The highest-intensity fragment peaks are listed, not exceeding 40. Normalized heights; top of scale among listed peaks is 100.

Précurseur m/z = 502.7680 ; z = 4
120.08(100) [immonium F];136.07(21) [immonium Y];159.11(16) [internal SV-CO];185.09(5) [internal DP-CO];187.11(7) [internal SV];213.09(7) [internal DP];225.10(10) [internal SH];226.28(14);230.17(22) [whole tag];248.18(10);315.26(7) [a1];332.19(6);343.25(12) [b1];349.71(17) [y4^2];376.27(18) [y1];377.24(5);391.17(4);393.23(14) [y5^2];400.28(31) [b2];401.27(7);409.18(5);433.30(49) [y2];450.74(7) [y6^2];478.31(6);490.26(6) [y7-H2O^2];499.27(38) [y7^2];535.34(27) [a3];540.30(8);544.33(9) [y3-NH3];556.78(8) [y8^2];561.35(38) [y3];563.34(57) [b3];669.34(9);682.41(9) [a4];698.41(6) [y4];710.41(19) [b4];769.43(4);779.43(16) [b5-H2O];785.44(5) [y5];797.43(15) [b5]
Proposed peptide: (tmt)-LGYFSVDPDSHQGK(tmt) - high, 99%
PTMs: a TMT 6/10/11-plex tag on the N-terminus and a TMT 6/10/11-plex tag on K14 | Monoisotopic mass: 2007.0467 Da | Error: -1.9 ppm | Share of listed intensity explained: 88% | Bond coverage: 13 of 13 | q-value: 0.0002 | Source protein: Glutamine--tRNA ligase (QARS1, P47897) | Position in protein: 746-759 | Measured neutral mass: 2007.043 Da | Order not fixed by the main ion series: none

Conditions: In terms of species, the sample is from Homo sapiens. Recorded for this sample: strain: SaOS-2; material: osteosarcoma cells; tmt mix: MST4 overexpression and empty vector control, three replicates each. The protease here was trypsin. Instrument and fragmentation method: Orbitrap Fusion, HCD.